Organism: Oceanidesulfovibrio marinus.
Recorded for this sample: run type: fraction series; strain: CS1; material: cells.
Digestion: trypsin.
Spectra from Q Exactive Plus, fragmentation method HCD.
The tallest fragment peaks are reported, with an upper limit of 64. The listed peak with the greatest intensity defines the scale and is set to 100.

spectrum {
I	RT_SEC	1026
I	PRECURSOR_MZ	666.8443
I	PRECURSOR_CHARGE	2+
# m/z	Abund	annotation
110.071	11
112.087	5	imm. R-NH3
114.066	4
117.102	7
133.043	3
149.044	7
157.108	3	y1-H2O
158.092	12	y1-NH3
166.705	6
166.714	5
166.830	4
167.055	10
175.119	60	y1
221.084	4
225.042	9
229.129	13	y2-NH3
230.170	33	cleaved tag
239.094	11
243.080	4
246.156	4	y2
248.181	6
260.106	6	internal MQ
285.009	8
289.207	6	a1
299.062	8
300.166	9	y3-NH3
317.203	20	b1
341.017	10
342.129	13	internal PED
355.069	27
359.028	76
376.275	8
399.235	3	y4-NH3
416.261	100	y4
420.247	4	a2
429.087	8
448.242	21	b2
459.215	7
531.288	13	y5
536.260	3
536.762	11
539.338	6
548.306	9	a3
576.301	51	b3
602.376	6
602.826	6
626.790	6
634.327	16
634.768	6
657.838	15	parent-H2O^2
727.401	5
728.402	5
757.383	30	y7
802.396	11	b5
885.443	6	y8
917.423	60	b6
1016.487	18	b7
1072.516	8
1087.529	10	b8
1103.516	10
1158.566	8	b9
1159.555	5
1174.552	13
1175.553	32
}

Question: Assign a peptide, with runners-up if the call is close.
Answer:
1. [+229.1629]-SMQPEDVAAR (near certain)

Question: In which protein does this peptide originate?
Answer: SAM-dependent methyltransferase (DQK91_11540, A0A6P1ZI15), residues 38 to 47; it is shared, with other genes numbering 1.

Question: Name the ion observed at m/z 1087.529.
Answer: The peak at m/z 1087.529 is b8: the first 8 residues (SMQPEDVA), charge 1+.

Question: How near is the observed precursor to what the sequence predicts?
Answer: m/z (calc) = 666.8426; error = +2.6 ppm.

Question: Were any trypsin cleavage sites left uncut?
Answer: No missed sites.